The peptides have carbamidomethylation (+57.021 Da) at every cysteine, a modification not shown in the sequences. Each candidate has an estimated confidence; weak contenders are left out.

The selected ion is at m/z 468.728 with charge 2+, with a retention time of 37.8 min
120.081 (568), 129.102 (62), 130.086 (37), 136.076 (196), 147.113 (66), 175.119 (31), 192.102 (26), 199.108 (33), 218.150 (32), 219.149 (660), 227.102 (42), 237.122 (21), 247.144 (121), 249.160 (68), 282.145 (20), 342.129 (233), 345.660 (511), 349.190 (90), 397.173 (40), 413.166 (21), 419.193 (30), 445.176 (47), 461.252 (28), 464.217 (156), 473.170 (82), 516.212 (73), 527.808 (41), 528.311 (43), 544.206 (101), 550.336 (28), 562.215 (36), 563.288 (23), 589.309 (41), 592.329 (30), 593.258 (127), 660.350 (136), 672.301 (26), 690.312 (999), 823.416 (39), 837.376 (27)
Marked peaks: 120.081 Imm-F, 129.102 y1-H2O, 130.086 y1-NH3, 147.113 y1, 199.108 int PE-CO, 218.150 y2, 219.149 a2, 227.102 int PE, 247.144 b2, 342.129 int PED, 345.660 y6++, 349.190 y3, 419.193 y7++, 464.217 y4, 473.170 int PEDM, 544.206 int PEDMA, 593.258 y5, 672.301 y6-H2O, 690.312 y6, 837.376 y7
Likeliest peptide: VFPEDMAK
Conf.: 0.99
Runners-up: nothing close
Matched intensity: 80%; Bond coverage: 7 of 7; Protein match: Mediator of RNA polymerase II transcription subunit 10 (MED10, Q9BTT4); Protein positions: 116-123; Neutral mass: 935.441 Da; Order taken from the database: none

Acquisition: Organism: Homo sapiens. Proteolysis was carried out with trypsin. Note that fragmentation was by HCD.